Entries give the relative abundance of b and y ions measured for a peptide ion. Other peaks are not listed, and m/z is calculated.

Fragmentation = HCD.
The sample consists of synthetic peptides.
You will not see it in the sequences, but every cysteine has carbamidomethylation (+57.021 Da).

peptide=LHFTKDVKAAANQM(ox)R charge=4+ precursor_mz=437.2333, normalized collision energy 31
175.119|310(y1) 225.610|40(y3 2+)
251.150|999(b2) 282.632|20(y4 2+)
314.184|40(b5 2+) 322.154|340(y2)
347.534|30(b9 3+) 371.213|70(b10 3+)
371.698|90(b6 2+) 394.893|50(b11 3+)
398.219|250(b3) 421.232|100(b7 2+)
432.907|70(b12 3+) 450.213|400(y3)
453.235|60(y8 2+) 485.279|120(b8 2+)
499.266|140(b4) 502.769|60(y9 2+)
520.798|110(b9 2+) 524.605|230(b14 3+)
556.317|150(b10 2+) 560.282|50(y10 2+)
564.256|130(y4) 591.835|260(b11 2+)
624.330|30(y11 2+) 635.293|60(y5)
648.857|40(b12 2+) 674.854|30(y12 2+)
706.330|50(y6) 742.388|50(b6)
777.367|70(y7) 841.457|50(b7)

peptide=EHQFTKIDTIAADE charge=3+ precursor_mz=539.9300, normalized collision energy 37
148.060|999(y1) 263.087|639(y2)
267.109|689(b2) 386.193|50(b6 2+)
395.167|350(b3) 500.248|110(b8 2+)
542.236|180(b4) 550.772|140(b9 2+)
643.283|130(b5) 678.351|120(b12 2+)
771.378|50(b6) 999.489|60(b8)

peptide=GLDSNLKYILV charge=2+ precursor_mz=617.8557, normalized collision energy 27
118.086|180(y1) 171.113|150(b2)
231.170|480(y2) 286.140|90(b3)
373.172|20(b4) 446.232|40(b8 2+)
487.215|40(b5) 502.774|40(b9 2+)
600.299|110(b6) 635.413|70(y5)
728.394|90(b7) 748.497|40(y6)
862.540|50(y7) 891.457|579(b8)
949.572|50(y8) 1004.541|999(b9)
1064.599|110(y9) 1117.625|260(b10)

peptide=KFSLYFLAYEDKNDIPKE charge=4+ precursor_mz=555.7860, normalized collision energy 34
148.060|450(y1) 187.108|10(y3 2+)
276.155|210(y2) 363.203|30(b3)
373.208|999(y3) 393.713|20(b6 2+)
417.535|20(y10 3+) 422.232|30(y7 2+)
450.255|20(b7 2+) 476.287|200(b4)
479.746|60(y8 2+) 486.292|100(y4)
544.267|110(y9 2+) 601.319|30(y5)
625.799|330(y10 2+) 639.350|410(b5)
661.317|420(y11 2+) 717.859|120(y12 2+)
786.419|430(b6) 791.393|30(y13 2+)
843.457|30(y7) 867.922|30(b14 2+)
899.503|80(b7) 958.484|60(y8)
970.540|30(b8) 1087.527|50(y9)

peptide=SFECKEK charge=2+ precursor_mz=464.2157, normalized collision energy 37
147.113|260(y1) 235.108|500(b2)
276.155|330(y2) 282.644|20(y4 2+)
347.165|20(y5 2+) 364.150|80(b3)
404.250|450(y3) 420.700|250(y6 2+)
524.181|10(b4) 564.281|799(y4)
693.324|999(y5) 781.319|30(b6)
840.392|90(y6)

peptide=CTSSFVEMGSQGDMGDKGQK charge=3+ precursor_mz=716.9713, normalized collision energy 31
147.113|450(y1) 262.086|609(b2)
332.193|130(y3) 349.118|70(b3)
382.192|110(y7 2+) 460.288|480(y4)
532.245|250(y10 2+) 575.761|190(y11 2+)
604.272|350(y12 2+) 632.336|330(y6)
669.792|400(y13 2+) 682.286|90(b6)
734.314|450(y14 2+) 763.377|470(y7)
783.848|340(y15 2+) 811.329|90(b7)
857.382|360(y16 2+) 878.404|140(y8)
900.898|330(y17 2+) 935.425|999(y9)
944.414|619(y18 2+) 994.938|250(y19 2+)
1207.537|519(y12) 1338.578|130(y13)
1467.620|110(y14)

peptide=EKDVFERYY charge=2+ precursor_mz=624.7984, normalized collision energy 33
182.081|40(y1) 258.145|60(b2)
345.145|40(y2) 373.172|170(b3)
452.730|10(b7 2+) 472.240|30(b4)
501.246|180(y3) 534.261|30(b8 2+)
560.277|120(y8 2+) 619.309|10(b5)
630.288|320(y4) 777.357|909(y5)
876.425|480(y6) 904.452|10(b7)
991.452|999(y7)

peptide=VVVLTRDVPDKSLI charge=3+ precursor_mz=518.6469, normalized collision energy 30
132.102|40(y1) 199.144|450(b2)
245.186|50(y2) 298.213|40(b3)
332.218|20(y3) 336.700|60(y6 2+)
460.313|40(y4) 521.798|10(y9 2+)
547.814|80(b10 2+) 572.322|100(y10 2+)
575.340|30(y5) 628.864|280(y11 2+)
672.393|160(y6) 678.398|999(y12 2+)
727.932|180(y13 2+) 771.461|20(y7)
783.472|80(b7) 882.541|20(b8)

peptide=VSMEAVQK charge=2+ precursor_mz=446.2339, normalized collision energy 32
147.113|170(y1) 187.108|310(b2)
275.171|400(y2) 353.184|40(y6 2+)
374.240|200(y3) 445.277|340(y4)
518.228|130(b5) 574.320|430(y5)
705.360|599(y6) 792.392|999(y7)

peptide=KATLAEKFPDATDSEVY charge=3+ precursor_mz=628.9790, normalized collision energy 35
182.081|999(y1) 200.139|60(b2)
281.150|100(y2) 301.187|30(b3)
414.271|60(b4) 485.308|60(b5)
551.301|40(b10 2+) 586.819|30(b11 2+)
614.351|100(b6) 637.343|60(b12 2+)
694.856|130(b13 2+) 738.372|110(b14 2+)
742.446|50(b7) 802.894|110(b15 2+)
852.428|20(b16 2+) 889.514|80(b8)
1101.594|30(b10) 1172.631|10(b11)

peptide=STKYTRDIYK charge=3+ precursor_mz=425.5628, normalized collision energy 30
147.113|480(y1) 189.087|260(b2)
310.176|250(y2) 317.182|10(b3)
347.698|20(y5 2+) 369.201|20(b6 2+)
398.222|80(y6 2+) 423.260|150(y3)
426.714|370(b7 2+) 479.753|569(y7 2+)
483.256|130(b8 2+) 538.287|40(y4)
543.801|999(y8 2+) 564.788|60(b9 2+)
594.325|80(y9 2+) 694.388|30(y5)
795.436|70(y6) 852.421|40(b7)
958.499|150(y7) 965.505|50(b8)

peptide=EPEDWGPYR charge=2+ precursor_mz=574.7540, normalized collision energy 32
175.119|110(y1) 227.103|20(b2)
338.182|30(y2) 435.235|240(y3)
492.257|999(y4) 510.233|70(y8 2+)
678.336|320(y5) 793.363|160(y6)
922.405|100(y7)